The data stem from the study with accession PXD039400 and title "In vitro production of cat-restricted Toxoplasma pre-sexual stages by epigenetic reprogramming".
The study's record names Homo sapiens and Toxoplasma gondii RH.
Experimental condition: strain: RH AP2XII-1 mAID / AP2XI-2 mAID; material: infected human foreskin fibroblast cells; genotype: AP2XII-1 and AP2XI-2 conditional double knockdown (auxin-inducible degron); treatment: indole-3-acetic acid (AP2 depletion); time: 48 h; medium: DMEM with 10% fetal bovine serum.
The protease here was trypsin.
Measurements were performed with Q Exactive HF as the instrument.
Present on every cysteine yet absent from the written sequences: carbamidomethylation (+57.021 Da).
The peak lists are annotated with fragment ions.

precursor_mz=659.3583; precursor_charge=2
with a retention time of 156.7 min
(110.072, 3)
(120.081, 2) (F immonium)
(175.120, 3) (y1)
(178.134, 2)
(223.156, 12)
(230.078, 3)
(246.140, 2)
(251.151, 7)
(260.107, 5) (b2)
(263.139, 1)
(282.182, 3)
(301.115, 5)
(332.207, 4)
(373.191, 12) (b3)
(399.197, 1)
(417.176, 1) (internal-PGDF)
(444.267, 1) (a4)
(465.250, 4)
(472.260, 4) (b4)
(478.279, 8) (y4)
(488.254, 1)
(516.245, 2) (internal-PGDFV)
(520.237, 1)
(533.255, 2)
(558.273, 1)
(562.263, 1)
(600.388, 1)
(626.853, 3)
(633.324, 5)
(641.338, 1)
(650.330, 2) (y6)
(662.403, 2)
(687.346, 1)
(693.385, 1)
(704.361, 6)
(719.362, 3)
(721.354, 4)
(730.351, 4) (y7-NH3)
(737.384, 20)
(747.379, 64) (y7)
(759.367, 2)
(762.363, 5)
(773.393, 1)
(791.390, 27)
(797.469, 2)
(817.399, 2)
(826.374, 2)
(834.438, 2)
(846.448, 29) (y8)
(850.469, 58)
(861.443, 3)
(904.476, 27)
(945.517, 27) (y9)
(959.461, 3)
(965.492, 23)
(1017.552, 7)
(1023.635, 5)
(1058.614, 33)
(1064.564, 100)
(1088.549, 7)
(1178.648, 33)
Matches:
1) VCLVVPGDFVGR [very likely, 90%]
PTMs: only the fixed ones
Formula: C59H96N16O16S
Explained intensity: 27%
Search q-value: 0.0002
Measured neutral mass: 1316.702 Da
Residues whose order the peaks leave open: V1-C2, G7-D8, F9-G11